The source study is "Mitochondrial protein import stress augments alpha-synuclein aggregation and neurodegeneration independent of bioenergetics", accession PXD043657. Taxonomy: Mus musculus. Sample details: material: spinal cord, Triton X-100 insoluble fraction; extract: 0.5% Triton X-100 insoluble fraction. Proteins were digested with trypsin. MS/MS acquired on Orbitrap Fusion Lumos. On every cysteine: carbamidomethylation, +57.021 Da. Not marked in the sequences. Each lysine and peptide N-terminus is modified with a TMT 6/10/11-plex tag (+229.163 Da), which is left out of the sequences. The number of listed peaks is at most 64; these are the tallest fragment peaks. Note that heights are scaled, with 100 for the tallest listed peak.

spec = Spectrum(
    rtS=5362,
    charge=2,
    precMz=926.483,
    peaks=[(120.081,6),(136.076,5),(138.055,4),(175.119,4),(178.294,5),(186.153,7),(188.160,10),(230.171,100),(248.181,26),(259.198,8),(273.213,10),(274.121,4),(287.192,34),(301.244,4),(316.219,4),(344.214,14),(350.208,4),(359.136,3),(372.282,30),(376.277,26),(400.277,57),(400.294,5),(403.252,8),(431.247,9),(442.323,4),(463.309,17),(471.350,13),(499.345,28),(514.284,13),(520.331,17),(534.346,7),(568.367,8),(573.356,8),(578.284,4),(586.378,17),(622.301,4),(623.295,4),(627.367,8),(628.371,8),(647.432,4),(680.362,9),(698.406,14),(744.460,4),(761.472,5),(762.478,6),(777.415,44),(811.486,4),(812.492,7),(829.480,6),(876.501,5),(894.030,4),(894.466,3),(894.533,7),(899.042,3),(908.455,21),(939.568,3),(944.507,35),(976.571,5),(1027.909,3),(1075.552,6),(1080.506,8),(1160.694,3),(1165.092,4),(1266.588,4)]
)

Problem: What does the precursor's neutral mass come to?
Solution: Taking the proton mass 1.00728 off the m/z and then multiplying by 2 gives 1850.951 Da.

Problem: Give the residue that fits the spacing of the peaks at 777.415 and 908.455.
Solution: The two peaks differ by 131.040; this matches methionine (M), residue mass 131.040.

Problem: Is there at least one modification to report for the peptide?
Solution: No.

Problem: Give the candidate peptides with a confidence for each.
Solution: GLVSWGDMPCGSK (confidence 99%)

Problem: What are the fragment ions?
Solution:
ion	m/z
intact tag	230.171
a1	259.198
int. SW	274.121
b1	287.192
int. WGD	359.136
a2	372.282
y1	376.277
b2	400.277
y2	463.309
a3	471.350
b3	499.345
y3	520.331
b4-H2O	568.367
b4	586.378
y4	680.362
y5	777.415
b6	829.480
y6	908.455
b7	944.507
b8	1075.552
y8	1080.506
y9	1266.588
Likely also present: NSM(ox)IALVDNLASK, 2+, precursor 925.53. Ions: b2 431.247, y3 534.346, b3 578.284, y4 647.432, y5 761.472, y6 876.501